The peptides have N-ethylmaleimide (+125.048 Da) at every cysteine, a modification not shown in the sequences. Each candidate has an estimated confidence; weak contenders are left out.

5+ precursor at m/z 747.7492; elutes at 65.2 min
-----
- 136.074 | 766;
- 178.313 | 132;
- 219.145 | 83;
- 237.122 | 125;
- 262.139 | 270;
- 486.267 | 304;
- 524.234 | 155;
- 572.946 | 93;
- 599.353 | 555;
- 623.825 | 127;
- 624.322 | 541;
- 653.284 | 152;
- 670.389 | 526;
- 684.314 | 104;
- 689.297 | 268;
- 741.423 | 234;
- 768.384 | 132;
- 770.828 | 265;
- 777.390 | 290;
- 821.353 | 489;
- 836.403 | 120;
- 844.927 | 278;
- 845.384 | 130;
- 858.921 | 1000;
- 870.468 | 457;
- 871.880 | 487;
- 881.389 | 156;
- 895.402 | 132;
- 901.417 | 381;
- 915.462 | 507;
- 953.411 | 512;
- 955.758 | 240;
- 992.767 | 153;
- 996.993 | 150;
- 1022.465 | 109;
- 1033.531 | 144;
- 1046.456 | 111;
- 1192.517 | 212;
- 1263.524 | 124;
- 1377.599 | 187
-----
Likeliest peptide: RIDTLAAEYPAHTNYLYTTYNASSHDIEFDDK, almost certain, 99%
PTMs: none
Mass error: -2.0 ppm
Backbone bonds with an ion: 19 of 31
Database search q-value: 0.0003
Observed mass: 3733.710 Da
Residues the ladder does not order: R1-T4, P10-A11, H12-N14, N21-A22, S23-H25, D26-I27, F29-D30, D31-K32
Labelled peaks: b15^2 at 858.92 | immonium Y at 136.07 | b5 at 599.35 | b6 at 670.39 | y16^2 at 953.41 | b16^2 at 915.46 | y14^2 at 821.35 | y15^2 at 871.88 | b8 at 870.47 | y23^3 at 901.42 | b4 at 486.27 | b14^2 at 777.39 | y2 at 262.14 | y12^2 at 689.30 | y13^2 at 770.83 | y24^3 at 955.76 | b7 at 741.42 | y10 at 1192.52 | y12 at 1377.60 | y7 at 881.39 | y4 at 524.23 | y5 at 653.28 | b17^2 at 996.99 | b9 at 1033.53 | b14-18^2 at 768.38 | y21^3 at 845.38 | y26^3 at 1022.47 | internal PAHTNY at 684.31 | b15^3 at 572.95

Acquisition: Organisms in this study: Yarrowia lipolytica and Rhodotorula toruloides. Experimental condition: strain: IFO0880; material: cells; method: label-free data-dependent acquisition, Orbitrap Fusion Lumos. Enzymatic digestion was performed using trypsin. Fragmentation mode: HCD.